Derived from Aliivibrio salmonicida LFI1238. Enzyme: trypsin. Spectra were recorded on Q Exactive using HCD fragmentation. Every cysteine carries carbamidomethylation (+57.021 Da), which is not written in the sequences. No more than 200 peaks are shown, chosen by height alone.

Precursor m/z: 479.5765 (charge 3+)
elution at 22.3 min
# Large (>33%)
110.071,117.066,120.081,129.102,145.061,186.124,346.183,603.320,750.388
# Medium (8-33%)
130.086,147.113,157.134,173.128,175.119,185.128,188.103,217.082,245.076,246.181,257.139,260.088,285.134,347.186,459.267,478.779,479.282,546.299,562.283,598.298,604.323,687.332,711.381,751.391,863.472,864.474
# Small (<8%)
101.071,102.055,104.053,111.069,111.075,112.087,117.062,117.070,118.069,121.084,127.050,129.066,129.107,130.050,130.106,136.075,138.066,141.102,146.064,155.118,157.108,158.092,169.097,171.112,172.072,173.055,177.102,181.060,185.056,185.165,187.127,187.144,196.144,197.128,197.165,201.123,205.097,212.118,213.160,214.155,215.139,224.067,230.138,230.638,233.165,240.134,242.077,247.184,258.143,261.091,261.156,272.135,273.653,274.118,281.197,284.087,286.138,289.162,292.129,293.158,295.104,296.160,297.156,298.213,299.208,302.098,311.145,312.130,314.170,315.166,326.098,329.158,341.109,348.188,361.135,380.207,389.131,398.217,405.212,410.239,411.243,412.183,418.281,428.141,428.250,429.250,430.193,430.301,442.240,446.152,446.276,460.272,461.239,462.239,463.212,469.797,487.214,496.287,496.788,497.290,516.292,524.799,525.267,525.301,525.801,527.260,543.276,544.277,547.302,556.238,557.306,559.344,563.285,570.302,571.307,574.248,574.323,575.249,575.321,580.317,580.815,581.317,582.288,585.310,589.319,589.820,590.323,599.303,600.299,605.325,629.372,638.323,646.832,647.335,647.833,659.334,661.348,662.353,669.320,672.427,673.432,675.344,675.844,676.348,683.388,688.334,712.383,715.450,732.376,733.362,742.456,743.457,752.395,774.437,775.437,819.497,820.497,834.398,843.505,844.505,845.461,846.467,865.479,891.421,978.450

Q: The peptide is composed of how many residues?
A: 14 residues long.

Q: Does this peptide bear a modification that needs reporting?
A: No modification to report.

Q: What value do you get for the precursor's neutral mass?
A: The neutral mass is 1435.708 Da, from (m/z − 1.00728) × 3.

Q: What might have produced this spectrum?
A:
#1 SGDEGKLFGSIGNR 99%

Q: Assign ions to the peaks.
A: immonium E = 102.055 | immonium R-NH3 = 112.087 | a2 = 117.066 | a2 isotope = 118.069 | immonium F = 120.081 | immonium F isotope = 121.084 | b2-H2O = 127.050 | b2 = 145.061 | b2 isotope = 146.064 | y1-H2O = 157.108 | y1-NH3 = 158.092 | int(IG) = 171.112 | int(GN) = 172.072 | int(GD) = 173.055 | int(SI-CO) = 173.128 | y1 = 175.119 | int(FG-CO) = 177.102 | int(GK) = 186.124 | int(GK) isotope = 187.127 | int(SI) = 201.123 | int(FG) = 205.097 | int(DE-CO) = 217.082 | y4++ = 230.138 | y4++ isotope = 230.638 | int(GSI-H2O) = 240.134 | b3-H2O = 242.077 | int(DE) = 245.076 | int(GSI) = 258.143 | b3 = 260.088 | b3 isotope = 261.091 | y2-NH3 = 272.135 | y5++ = 273.653 | int(FGS-H2O) = 274.118 | int(GDE-H2O) = 284.087 | y2 = 289.162 | int(FGS) = 292.129 | y6-H2O++ = 293.158 | int(EGK-H2O) = 297.156 | int(GKL) = 299.208 | int(GDE) = 302.098 | int(EGK) = 315.166 | y3-NH3 = 329.158 | y3 = 346.183 | y3 isotope = 347.186 | y3 2nd isotope = 348.188 | a4 = 361.135 | b4 = 389.131 | int(LFGS) = 405.212 | b5-H2O = 428.141 | int(EGKL) = 428.250 | int(EGKL) isotope = 429.250 | int(DEGK) = 430.193 | y4-NH3 = 442.240 | b5 = 446.152 | int(GKLF) = 446.276 | y4 = 459.267 | y4 isotope = 460.272 | y9++ = 496.287 | y9++ isotope = 496.788 | y9++ 2nd isotope = 497.290 | y10++ = 524.799 | y10++ isotope = 525.301 | y10++ 2nd isotope = 525.801 | y5 = 546.299 | y5 isotope = 547.302 | b6-H2O = 556.238 | b6 = 574.248 | b6 isotope = 575.249 | y11-H2O++ = 580.317 | y11-H2O++ isotope = 580.815 | y11-H2O++ 2nd isotope = 581.317 | y6-H2O = 585.310 | y11++ = 589.319 | y11++ isotope = 589.820 | y11++ 2nd isotope = 590.323 | y6 = 603.320 | y6 isotope = 604.323 | y6 2nd isotope = 605.325 | y12-NH3++ = 638.323 | y12++ = 646.832 | a7 = 659.334 | b7-H2O = 669.320 | y13++ = 675.344 | y13++ isotope = 675.844 | y13++ 2nd isotope = 676.348 | b7 = 687.332 | b7 isotope = 688.334 | y7-H2O = 732.376 | y7-NH3 = 733.362 | y7 = 750.388 | y7 isotope = 751.391 | y7 2nd isotope = 752.395 | b8 = 834.398 | y8-H2O = 845.461 | y8-H2O isotope = 846.467 | y8 = 863.472 | y8 isotope = 864.474 | y8 2nd isotope = 865.479 | b9 = 891.421 | b10 = 978.450
Likely interfering peptide: HFIEAIVK, charge 2, m/z 478.78; its peaks: y1 = 147.113 | y2 = 246.181 | b2 = 285.134 | b3 = 398.217 | y4 = 430.301 | b4 = 527.260 | y5 = 559.344 | b5 = 598.298 | y6 = 672.427 | b6 = 711.381 | y7 = 819.497